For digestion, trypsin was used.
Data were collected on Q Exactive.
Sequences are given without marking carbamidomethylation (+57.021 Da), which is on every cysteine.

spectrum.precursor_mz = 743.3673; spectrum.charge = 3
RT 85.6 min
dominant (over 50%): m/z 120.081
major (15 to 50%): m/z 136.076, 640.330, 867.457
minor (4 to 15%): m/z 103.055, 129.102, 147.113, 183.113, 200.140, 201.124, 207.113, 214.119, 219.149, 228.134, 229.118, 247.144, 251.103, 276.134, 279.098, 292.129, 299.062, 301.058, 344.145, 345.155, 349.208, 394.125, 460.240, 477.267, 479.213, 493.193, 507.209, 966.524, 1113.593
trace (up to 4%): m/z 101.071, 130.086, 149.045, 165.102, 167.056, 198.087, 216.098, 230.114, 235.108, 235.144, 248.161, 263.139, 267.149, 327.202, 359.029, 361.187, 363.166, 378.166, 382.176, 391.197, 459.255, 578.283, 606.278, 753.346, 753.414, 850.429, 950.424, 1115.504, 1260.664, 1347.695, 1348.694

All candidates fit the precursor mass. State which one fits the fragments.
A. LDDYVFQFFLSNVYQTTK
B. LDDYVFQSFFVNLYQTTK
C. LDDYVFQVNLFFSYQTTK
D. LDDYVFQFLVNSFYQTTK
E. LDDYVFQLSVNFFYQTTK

Pick B, LDDYVFQSFFVNLYQTTK. Number of matched b and y ions: 11 for A, 17 for B, 11 for C, 11 for D and 11 for E.

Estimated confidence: almost certain
Peak annotations: 101.071 = Imm-Q; 120.081 = Imm-F; 129.102 = y1-H2O; 130.086 = y1-NH3; 136.076 = Imm-Y; 147.113 = y1; 198.087 = int. QS-H2O; 200.140 = int. NL-CO; 201.124 = a2; 207.113 = int. SF-CO; 214.119 = int. VN; 216.098 = int. QS; 219.149 = int. VF-CO; 228.134 = int. NL; 229.118 = b2; 230.114 = int. QT; 235.108 = int. SF; 235.144 = int. YV-CO; 247.144 = int. VF; 248.161 = y2; 251.103 = int. DY-CO; 263.139 = int. YV; 276.134 = int. FQ; 279.098 = int. DY; 292.129 = int. YQ; 327.202 = int. VNL; 344.145 = b3; 345.155 = int. FQS-H2O; 349.208 = y3; 361.187 = int. FVN; 363.166 = int. FQS; 378.166 = int. DYV; 382.176 = int. SFF; 391.197 = int. NLY; 394.125 = int. DDY; 459.255 = y4-H2O; 460.240 = y4-NH3; 477.267 = y4; 479.213 = a4; 493.193 = int. DDYV; 507.209 = b4; 578.283 = a5; 606.278 = b5; 640.330 = y5; 753.346 = b6; 753.414 = y6; 850.429 = y7-NH3; 867.457 = y7; 950.424 = b8-H2O; 966.524 = y8; 1113.593 = y9; 1115.504 = b9; 1260.664 = y10; 1347.695 = y11; 1348.694 = y11 iso1